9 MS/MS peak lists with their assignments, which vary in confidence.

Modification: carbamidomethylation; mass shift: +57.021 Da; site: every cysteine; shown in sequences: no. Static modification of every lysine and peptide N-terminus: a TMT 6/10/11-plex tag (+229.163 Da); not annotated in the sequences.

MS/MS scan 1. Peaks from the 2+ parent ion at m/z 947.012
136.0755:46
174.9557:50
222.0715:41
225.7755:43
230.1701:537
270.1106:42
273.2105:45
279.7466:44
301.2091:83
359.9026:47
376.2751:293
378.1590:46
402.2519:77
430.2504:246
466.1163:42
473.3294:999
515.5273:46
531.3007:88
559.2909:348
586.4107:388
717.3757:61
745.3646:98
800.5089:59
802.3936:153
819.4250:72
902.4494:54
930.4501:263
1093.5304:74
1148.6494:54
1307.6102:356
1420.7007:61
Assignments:
y1+	376.2751
y2+	473.3294
y3+	586.4107
y5+	800.5089
y8+	1148.6494
b1+	301.2091
b2+	430.2504
b3+	559.2909
b4+	745.3646
b5+	802.3936
b6+	930.4501
b9+	1307.6102
b10+	1420.7007
a1+	273.2105
a2+	402.2519
a3+	531.3007
a4+	717.3757
immonium Y	136.0755
tag ion	230.1701
First choice: AEEWGQYVDLPK, firm
Modifications: only the fixed ones
Explained intensity: 88%
Measured neutral mass: 1892.009 Da

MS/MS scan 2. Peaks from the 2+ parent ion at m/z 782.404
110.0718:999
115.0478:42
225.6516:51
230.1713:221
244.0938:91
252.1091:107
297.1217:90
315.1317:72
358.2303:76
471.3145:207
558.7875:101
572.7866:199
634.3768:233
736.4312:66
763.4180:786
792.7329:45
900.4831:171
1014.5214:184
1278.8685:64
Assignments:
b1+	358.2303
b2+	471.3145
b3+	634.3768
b4+	763.4180
b5+	900.4831
b6+	1014.5214
int. NE	244.0938
int. HN	252.1091
int. NEA-H2O	297.1217
int. NEA	315.1317
immonium H	110.0718
tag ion	230.1713
First choice: QIYEHNEAALF, firm
Modifications: only the fixed ones
Explained intensity: 85%
Measured neutral mass: 1562.793 Da

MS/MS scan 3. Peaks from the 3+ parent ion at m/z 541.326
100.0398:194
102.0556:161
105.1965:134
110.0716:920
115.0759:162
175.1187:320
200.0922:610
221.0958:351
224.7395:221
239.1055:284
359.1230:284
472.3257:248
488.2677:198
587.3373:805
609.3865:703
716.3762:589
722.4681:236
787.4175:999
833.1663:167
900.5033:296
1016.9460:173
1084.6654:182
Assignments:
y1+	175.1187
y4+	472.3257
y5+	609.3865
y6+	722.4681
b3+	488.2677
b4+	587.3373
b5+	716.3762
b6+	787.4175
b7+	900.5033
immonium E	102.0556
immonium H	110.0716
First choice: NSGVEALIHAILR, firm
Modifications: only the fixed ones
Explained intensity: 66%
Measured neutral mass: 1620.956 Da

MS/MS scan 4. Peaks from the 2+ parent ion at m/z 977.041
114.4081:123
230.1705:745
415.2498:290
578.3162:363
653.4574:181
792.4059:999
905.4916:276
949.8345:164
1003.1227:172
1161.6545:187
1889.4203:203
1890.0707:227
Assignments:
y10+	1161.6545
b2+	415.2498
b3+	578.3162
b5+	792.4059
b6+	905.4916
tag ion	230.1705
First choice: NAYVDLAPTSGTSAK, fair
Measured neutral mass: 1952.067 Da

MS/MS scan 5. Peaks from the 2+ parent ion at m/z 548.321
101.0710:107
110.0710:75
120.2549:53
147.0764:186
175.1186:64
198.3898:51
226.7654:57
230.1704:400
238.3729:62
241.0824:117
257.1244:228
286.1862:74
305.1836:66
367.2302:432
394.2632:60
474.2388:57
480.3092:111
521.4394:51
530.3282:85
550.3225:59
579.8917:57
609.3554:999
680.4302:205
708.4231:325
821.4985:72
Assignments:
y1+	147.0764
b1+	367.2302
b2+	480.3092
b3+	609.3554
b4+	708.4231
b5+	821.4985
y2-H2O+	257.1244
a4+	680.4302
immonium Q	101.0710
immonium H	110.0710
tag ion	230.1704
First choice: HLEVLQQ, firm
Modifications: only the fixed ones
Explained intensity: 77%
Measured neutral mass: 1094.627 Da

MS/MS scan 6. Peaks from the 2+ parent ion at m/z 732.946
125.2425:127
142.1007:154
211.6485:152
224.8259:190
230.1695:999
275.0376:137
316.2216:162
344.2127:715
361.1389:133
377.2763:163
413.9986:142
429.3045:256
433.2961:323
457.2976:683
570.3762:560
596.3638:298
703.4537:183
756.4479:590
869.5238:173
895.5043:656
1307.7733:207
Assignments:
y2+	433.2961
y3+	596.3638
y6+	895.5043
b1+	344.2127
b2+	457.2976
b3+	570.3762
b5+	756.4479
b6+	869.5238
a1+	316.2216
a2+	429.3045
tag ion	230.1695
First choice: NLLGELYGK, firm
Modifications: only the fixed ones
Explained intensity: 77%
Measured neutral mass: 1463.877 Da

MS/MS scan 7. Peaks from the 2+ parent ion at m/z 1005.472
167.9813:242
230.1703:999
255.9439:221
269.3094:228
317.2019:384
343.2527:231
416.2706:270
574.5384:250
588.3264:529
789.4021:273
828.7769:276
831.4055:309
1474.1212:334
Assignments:
y4+	588.3264
y6+	831.4055
b1+	317.2019
b2+	416.2706
b5+	789.4021
tag ion	230.1703
First choice: SVCNVMSGDQDNWLR, good
Modifications: only the fixed ones
Explained intensity: 61%
Measured neutral mass: 2008.929 Da

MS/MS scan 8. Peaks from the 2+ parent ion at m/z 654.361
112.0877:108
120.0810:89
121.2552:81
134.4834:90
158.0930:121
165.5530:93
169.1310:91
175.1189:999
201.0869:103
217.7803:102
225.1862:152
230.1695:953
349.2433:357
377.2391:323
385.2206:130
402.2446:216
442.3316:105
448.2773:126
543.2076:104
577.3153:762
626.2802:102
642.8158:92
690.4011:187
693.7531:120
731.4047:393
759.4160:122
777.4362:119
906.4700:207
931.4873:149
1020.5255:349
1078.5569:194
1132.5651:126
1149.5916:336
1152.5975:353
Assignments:
y1+	175.1189
y3+	402.2446
y6+	731.4047
y8+	931.4873
b1+	377.2391
b2+	448.2773
b3+	577.3153
b4+	690.4011
b5+	777.4362
b6+	906.4700
b7+	1020.5255
y1-NH3+	158.0930
y3-NH3+	385.2206
b5-H2O+	759.4160
a1+	349.2433
int. AE	201.0869
immonium R-NH3	112.0877
immonium F	120.0810
tag ion	230.1695
First choice: FAEISENLR, firm
Modifications: only the fixed ones
Explained intensity: 73%
Measured neutral mass: 1306.707 Da

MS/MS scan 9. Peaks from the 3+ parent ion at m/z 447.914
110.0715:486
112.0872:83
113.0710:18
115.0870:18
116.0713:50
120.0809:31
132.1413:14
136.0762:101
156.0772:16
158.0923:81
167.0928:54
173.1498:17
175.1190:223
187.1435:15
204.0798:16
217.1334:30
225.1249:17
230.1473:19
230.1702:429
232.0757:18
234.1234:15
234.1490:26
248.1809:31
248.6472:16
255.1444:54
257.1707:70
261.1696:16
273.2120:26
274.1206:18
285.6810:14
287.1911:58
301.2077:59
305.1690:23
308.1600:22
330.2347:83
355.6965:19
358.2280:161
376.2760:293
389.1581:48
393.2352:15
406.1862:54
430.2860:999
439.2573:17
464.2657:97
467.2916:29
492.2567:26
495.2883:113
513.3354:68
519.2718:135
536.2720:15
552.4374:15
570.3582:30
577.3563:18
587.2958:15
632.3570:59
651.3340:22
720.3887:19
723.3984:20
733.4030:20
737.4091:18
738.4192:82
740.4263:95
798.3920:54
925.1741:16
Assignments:
y1+	175.1190
y3+	406.1862
y4+	519.2718
y5+	632.3570
y6+	733.4030
b1+	287.1911
b2+	358.2280
b3+	495.2883
b4++	305.1690
b5++	355.6965
y1-NH3+	158.0923
y3-NH3+	389.1581
a2+	330.2347
a3+	467.2916
immonium H	110.0715
immonium R-NH3	112.0872
tag ion	230.1702
First choice: GAHNTIICAR, firm
Modifications: only the fixed ones
Explained intensity: 43%
Measured neutral mass: 1340.720 Da

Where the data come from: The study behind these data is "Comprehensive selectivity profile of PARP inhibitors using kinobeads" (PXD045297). The biological source of the sample is Homo sapiens. The proteins were cleaved with trypsin.